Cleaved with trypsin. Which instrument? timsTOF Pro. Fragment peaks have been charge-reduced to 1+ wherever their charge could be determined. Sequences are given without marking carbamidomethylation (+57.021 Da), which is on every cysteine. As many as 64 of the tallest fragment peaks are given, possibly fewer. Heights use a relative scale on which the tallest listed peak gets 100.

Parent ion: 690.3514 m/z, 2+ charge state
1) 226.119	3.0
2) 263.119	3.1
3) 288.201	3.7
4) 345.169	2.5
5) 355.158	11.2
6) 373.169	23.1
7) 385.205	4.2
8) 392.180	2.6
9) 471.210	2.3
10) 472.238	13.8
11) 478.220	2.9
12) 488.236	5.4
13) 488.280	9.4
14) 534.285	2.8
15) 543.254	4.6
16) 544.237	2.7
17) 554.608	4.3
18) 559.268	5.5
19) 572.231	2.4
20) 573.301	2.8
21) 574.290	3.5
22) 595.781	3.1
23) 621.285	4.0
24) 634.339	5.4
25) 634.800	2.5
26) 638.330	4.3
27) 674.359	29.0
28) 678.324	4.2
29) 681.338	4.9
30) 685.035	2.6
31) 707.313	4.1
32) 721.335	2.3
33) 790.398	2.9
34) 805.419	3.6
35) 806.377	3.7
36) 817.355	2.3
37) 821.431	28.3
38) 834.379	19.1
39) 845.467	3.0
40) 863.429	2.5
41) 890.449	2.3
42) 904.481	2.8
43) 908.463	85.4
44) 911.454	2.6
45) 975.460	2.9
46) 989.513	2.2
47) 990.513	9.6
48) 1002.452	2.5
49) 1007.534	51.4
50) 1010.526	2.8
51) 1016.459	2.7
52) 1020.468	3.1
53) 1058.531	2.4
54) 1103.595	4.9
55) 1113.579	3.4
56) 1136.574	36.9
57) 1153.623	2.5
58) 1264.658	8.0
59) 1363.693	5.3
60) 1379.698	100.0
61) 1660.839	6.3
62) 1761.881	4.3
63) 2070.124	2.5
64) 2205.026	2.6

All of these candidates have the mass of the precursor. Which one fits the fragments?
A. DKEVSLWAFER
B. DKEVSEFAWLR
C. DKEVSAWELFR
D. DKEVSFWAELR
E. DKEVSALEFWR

Answer: D
Count the b and y ions that match: 8 for A, 9 for B, 9 for C, 11 for D and 8 for E.

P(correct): 99%
Peak labels: 288.201 y2+, 488.280 y4+, 674.359 y5+, 821.431 y6+, 908.463 y7+, 1007.534 y8+, 1136.574 y9+, 1264.658 y10+, 373.169 b3+, 472.238 b4+, 559.268 b5+, 890.449 y7-H2O+, 989.513 y8-H2O+, 990.513 y8-NH3+, 226.119 b2-H2O+, 355.158 b3-H2O+, 681.338 prec-H2O++, 1379.698 prec+